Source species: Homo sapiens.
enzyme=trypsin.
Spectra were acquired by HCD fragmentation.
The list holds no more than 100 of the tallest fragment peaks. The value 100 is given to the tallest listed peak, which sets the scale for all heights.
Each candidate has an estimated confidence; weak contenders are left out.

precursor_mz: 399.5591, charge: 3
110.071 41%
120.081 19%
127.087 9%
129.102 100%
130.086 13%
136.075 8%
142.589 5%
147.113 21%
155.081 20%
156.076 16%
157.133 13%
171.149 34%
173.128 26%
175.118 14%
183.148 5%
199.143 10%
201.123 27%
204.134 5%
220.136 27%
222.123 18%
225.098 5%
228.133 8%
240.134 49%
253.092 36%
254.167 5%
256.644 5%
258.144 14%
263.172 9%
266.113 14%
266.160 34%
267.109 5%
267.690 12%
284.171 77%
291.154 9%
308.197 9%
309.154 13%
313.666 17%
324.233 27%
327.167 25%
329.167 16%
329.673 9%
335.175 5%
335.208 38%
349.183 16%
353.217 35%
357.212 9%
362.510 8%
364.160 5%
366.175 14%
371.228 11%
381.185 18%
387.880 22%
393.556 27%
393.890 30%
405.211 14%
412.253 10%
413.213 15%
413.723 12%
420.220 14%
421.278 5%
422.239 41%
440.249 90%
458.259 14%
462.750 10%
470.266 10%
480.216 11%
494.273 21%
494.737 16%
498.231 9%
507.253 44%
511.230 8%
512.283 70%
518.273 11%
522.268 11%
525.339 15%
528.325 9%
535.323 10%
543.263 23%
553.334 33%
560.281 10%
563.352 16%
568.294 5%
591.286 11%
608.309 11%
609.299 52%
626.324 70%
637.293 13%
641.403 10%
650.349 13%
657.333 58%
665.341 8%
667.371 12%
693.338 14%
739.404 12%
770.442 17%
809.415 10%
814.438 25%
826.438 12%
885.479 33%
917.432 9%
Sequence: EKLSLNLDHK
Chance of being right: 0.99
Elemental formula: C52H89N15O17
Calculated monoisotopic mass: 1195.6561 Da
Error: -0.5 ppm
Matched intensity: 48%
Cleavages seen: 7 of 9
Species: Homo sapiens
Neutral mass: 1195.655 Da
Peaks accounted for:
imm(H) 110.071
y1-H2O 129.102
y1-NH3 130.086
y2++ 142.589
y1 147.113
b2-H2O 240.134
y4++ 256.644
b2 258.144
y2-H2O 266.160
y2 284.171
y5++ 313.666
b3-H2O 353.217
internal-LDH 366.175
b3 371.228
y3-H2O 381.185
precursor-H2O+++ 393.556
precursor-H2O+++ M+1 393.890
y7-NH3++ 405.211
y7++ 413.723
b4-H2O 440.249
b4 458.259
y8++ 470.266
internal-NLDH 480.216
y4-H2O 494.273
y4 512.283
b5-H2O 553.334
y5-H2O 608.309
y5-NH3 609.299
y5 626.324
b6-H2O 667.371
y6 739.404
y7-NH3 809.415
y7 826.438